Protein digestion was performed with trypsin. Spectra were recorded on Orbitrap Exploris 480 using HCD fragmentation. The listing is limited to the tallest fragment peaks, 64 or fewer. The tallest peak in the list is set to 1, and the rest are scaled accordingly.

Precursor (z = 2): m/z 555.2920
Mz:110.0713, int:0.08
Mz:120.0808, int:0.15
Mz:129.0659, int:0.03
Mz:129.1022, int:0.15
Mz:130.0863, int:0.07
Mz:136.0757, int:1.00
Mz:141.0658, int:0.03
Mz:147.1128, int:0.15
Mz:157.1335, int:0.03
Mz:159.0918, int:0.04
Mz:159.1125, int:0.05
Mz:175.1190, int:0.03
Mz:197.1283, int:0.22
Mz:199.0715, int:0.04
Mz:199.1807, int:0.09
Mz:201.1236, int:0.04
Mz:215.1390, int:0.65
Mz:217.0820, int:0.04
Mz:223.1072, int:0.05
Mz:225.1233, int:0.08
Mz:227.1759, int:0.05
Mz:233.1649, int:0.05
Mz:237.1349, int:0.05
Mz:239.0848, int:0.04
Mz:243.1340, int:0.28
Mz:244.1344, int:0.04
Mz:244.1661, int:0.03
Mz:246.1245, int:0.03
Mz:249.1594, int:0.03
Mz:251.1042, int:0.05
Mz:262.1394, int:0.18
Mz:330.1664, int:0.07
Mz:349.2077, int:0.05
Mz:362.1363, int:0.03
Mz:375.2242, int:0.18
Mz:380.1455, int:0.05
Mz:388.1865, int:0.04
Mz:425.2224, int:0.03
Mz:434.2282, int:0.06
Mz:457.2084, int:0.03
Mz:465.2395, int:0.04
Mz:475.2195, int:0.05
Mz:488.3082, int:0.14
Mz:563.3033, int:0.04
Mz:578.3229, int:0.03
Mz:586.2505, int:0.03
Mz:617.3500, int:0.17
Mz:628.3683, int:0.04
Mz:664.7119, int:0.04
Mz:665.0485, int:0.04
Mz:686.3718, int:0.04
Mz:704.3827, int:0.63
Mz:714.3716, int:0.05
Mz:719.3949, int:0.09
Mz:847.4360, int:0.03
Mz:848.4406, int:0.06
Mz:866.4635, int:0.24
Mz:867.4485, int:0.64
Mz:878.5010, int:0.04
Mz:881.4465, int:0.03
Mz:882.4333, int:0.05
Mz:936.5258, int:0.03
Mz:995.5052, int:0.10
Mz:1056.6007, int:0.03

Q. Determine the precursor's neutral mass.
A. A neutral mass of 1108.569 Da follows from (m/z − 1.00728) × 2.

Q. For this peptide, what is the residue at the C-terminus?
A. Lysine, written K.

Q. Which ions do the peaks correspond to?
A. 147.1128 y1, 262.1394 y2, 375.2242 y3, 488.3082 y4, 617.3500 y5, 704.3827 y6, 867.4485 y7, 434.2282 y7++, 243.1340 b2, 848.4406 b7, 129.1022 y1-H2O, 130.0863 y1-NH3, 686.3718 y6-H2O, 425.2224 y7-H2O++, 225.1233 b2-H2O, 388.1865 b3-H2O, 475.2195 b4-H2O, 215.1390 a2, 199.0715 internal SE-H2O, 199.1807 internal IL-CO, 217.0820 internal SE, 223.1072 internal YS-CO, 227.1759 internal IL, 251.1042 internal YS, 330.1664 internal SEI, 362.1363 internal YSE-H2O, 380.1455 internal YSE, 136.0757 immonium Y, 244.1344 b2 M+1

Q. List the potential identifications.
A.
- ELYSEILDK | 0.99

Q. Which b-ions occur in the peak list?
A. b2 and b7.

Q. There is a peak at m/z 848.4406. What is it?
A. m/z 848.4406 represents b7, namely the first 7 residues (ELYSEIL), charge 1+.

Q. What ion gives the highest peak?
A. The peak at m/z 136.0757 is assigned to immonium Y, which represents the immonium ion of tyrosine.